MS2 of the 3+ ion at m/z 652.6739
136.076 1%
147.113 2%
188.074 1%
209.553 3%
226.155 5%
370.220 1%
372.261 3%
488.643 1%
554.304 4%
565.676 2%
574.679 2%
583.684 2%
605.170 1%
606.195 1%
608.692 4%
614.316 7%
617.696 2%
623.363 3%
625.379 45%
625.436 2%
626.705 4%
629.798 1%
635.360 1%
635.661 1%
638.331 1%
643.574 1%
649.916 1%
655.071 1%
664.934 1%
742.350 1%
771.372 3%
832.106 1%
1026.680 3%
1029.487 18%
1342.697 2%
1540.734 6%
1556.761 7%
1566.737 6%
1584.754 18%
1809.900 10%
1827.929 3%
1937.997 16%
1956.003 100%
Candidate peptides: {"RRWDQTADQTPGATPKK": "90%"}
PTMs: none
Chemical formula: C83H134N28O27
Intensity explained: 58%
Organism: Homo sapiens
Measured neutral mass: 1955.000 Da
Annotation:
mz,ion
1956.00,prec
1029.49,b8
1584.75,b14
1809.90,b16
1556.76,a14
614.32,b4
1566.74,b14-H2O
372.26,y3
1342.70,y13
147.11,y1
629.80,b10++
742.35,b13++

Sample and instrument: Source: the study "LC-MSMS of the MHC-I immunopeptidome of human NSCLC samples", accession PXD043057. The sample under study is from Homo sapiens. Conditions of this sample: material: lung tumor tissue; clinical group: non-small cell lung carcinoma; extract: MHC class I immunoprecipitation (W6/32), eluted peptides. The peptides under study were measured in the absence of a protease digestion step. Note that the instrument was orbitrap.